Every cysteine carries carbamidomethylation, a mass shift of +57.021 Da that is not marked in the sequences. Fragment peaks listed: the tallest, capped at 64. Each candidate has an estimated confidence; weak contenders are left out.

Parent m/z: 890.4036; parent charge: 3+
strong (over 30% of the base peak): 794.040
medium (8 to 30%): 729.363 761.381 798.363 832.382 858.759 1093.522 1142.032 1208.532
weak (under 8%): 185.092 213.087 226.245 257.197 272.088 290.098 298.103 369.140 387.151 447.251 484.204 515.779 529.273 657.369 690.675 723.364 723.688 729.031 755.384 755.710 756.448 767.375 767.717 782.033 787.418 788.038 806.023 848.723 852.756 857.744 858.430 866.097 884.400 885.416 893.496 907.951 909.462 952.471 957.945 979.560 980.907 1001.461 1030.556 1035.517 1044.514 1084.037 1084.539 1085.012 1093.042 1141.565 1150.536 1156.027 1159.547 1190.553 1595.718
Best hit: SSDPPPSSS(ph)SSSSGNVVHHVKPAGER - 35% or SSDPPPSSSSS(ph)SSGNVVHHVKPAGER - 20% or SSDPPPSSSS(ph)SSSGNVVHHVKPAGER - 20% or SSDPPPSS(ph)SSSSSGNVVHHVKPAGER - 5%
Too few site-determining ions to place the modification firmly.
Precursor neutral mass: 2668.189 Da
Fragment assignments, taking the likeliest candidate: y5+ = 529.273, y6+ = 657.369, y8+ = 893.496, y8++ = 447.251, y9+ = 1030.556, y9++ = 515.779, y15++ = 787.418, y18++ = 957.945, y19++ = 1001.461, y22++ = 1142.032, y23++ = 1190.553, y23+++ = 794.040, y24+++ = 832.382, b3+ = 290.098, b4+ = 387.151, b5+ = 484.204, y19-H3PO4++ = 952.471, y21-H3PO4++ = 1044.514, y22-H3PO4++ = 1093.042, y23-H3PO4++ = 1141.565, b3-H2O+ = 272.088, b4-H2O+ = 369.140, p-H3PO4+++ = 857.744, p-H2O+++ = 884.400

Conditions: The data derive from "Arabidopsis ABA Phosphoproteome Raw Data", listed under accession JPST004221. The sample material stems from Arabidopsis thaliana. Phosphopeptides enriched by HAMMOC (hydroxy acid-modified metal oxide chromatography); label-free quantification by data-dependent acquisition on a Q Exactive. Experimental condition: strain: Col-0; genotype: wild type; material: root; treatment: abscisic acid (ABA); dose: 50 µM; time: 0 min; extract: phosphopeptide enrichment (HAMMOC). Protein digestion was performed with trypsin. For these measurements the instrument was Q Exactive and fragmentation was done by HCD.